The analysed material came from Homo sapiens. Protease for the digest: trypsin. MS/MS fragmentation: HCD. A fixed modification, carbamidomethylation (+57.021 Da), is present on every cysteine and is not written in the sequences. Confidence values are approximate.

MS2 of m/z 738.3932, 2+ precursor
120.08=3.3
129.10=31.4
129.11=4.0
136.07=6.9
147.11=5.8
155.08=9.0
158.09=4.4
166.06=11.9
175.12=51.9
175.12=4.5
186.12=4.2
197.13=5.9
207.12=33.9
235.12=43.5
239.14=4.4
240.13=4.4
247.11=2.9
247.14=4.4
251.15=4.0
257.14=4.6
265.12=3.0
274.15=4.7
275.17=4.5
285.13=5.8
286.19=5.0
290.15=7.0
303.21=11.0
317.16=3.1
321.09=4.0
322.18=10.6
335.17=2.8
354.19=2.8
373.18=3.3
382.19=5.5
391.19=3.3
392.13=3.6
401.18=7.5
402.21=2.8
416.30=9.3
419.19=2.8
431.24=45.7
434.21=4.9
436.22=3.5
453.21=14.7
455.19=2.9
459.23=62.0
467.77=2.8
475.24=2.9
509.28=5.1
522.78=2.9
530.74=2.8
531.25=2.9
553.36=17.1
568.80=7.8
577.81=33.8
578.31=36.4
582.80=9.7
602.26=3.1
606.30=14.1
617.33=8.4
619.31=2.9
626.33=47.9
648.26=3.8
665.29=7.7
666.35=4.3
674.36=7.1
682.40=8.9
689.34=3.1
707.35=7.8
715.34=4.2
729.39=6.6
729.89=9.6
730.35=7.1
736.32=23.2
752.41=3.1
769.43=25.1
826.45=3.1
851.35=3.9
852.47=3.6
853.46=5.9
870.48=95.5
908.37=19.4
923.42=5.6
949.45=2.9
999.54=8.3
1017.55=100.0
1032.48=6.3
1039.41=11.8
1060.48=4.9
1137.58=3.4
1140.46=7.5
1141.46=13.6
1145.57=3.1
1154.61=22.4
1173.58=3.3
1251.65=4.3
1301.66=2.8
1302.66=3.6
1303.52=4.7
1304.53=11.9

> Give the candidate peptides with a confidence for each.
[-17.0265]-QLPHFTSEHIKR 0.99

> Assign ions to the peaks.
imm F = 120.08; y1-17 = 158.09; y1 = 175.12; a2 = 197.13; internal-PH-28 = 207.12; internal-PH = 235.12; internal-HI = 251.15; internal-HF-28 = 257.14; internal-HF = 285.13; y2-17 = 286.19; y2 = 303.21; b3 = 322.18; internal-PHF = 382.19; y3 = 416.30; a4 = 431.24; b8-18^2+ = 453.21; internal-TSEH = 455.19; b4 = 459.23; y8^2+ = 509.28; b9^2+ = 530.74; b9^2+ isotope = 531.25; y4 = 553.36; y9-18^2+ = 568.80; y9^2+ = 577.81; a5 = 578.31; b5 = 606.30; y10-18^2+ = 617.33; y10^2+ = 626.33; y11-17^2+ = 674.36; y5 = 682.40; b6-18 = 689.34; b6 = 707.35; precursor-18^2+ = 729.39; precursor-18^2+ isotope = 729.89; y6-17 = 752.41; y6 = 769.43; y7-18 = 852.47; y7-17 = 853.46; y7 = 870.48; b8 = 923.42; y8-18 = 999.54; y8 = 1017.55; b9 = 1060.48; y9-17 = 1137.58; a10 = 1145.57; y9 = 1154.61; b10 = 1173.58; y10 = 1251.65; b11 = 1301.66; b11 isotope = 1302.66

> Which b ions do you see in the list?
b3, b4, b5, b6, b8, b9, b10 and b11.

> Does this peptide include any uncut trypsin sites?
Number missed: 1, directly after K11.